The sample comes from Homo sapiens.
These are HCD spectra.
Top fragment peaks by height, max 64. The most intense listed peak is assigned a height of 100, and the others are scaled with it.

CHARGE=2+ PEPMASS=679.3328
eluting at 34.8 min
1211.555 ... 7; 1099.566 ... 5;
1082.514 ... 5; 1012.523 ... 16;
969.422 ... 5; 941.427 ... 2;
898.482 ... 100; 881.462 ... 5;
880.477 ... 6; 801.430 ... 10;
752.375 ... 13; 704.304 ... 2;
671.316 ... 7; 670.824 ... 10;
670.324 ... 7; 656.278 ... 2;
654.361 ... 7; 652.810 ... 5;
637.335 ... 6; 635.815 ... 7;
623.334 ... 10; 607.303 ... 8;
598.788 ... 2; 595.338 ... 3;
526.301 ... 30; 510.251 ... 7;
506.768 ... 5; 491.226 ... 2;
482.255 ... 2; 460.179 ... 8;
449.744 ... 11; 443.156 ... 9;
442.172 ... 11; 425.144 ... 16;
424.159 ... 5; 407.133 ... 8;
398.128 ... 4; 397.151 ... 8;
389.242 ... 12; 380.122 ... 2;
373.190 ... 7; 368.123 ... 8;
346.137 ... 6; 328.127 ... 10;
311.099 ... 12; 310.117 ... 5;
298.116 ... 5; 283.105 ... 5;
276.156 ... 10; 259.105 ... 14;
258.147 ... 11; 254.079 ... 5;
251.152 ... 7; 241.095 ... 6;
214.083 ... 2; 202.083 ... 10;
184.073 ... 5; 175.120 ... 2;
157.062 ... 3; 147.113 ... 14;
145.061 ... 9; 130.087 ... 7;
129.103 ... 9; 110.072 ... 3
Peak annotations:
- 147.113: y1 +K
- 276.156: y2 +E
- 389.242: y3 +L
- 526.301: y4 +H
- 654.361: y5 +Q
- 801.430: y6 +F
- 898.482: y7 +P
- 449.744: y7++
- 1012.523: y8 +N
- 506.768: y8++
- 1099.566: y9 +S
- 607.303: y11++ +GG
- 635.815: y12++ +G
- 145.061: b2 +SG
- 202.083: b3 +G
- 259.105: b4 +G
- 346.137: b5 +S
- 460.179: b6 +N
- 704.304: b8 +PF
- 969.422: b10 +QH
- 1082.514: b11 +L
- 1211.555: b12 +E
- 129.103: y1-H2O
- 130.087: y1-NH3
- 258.147: y2-H2O
- 637.335: y5-NH3
- 880.477: y7-H2O
- 881.462: y7-NH3
- 598.788: y11-NH3++
- 184.073: b3-H2O
- 241.095: b4-H2O
- 328.127: b5-H2O
- 442.172: b6-H2O
- 443.156: b6-NH3
- 941.427: a10
- 670.324: p-H2O++
- 670.824: p-NH3++
- 251.152: internal-HL
- 373.190: internal-PFQ
- 510.251: internal-PFQH
- 623.334: internal-PFQHL
- 752.375: internal-PFQHLE
- 110.072: immonium H
Top candidate: SGGGSNPFQHLEK (99%)
Mods: none | Elemental formula: C58H88N18O20 | Error: +6.5 ppm | Bonds covered: 12 of 12 | Protein match: Coatomer subunit gamma-1 (COPG1, Q9Y678) | Location: 12-24 | Taxon: Homo sapiens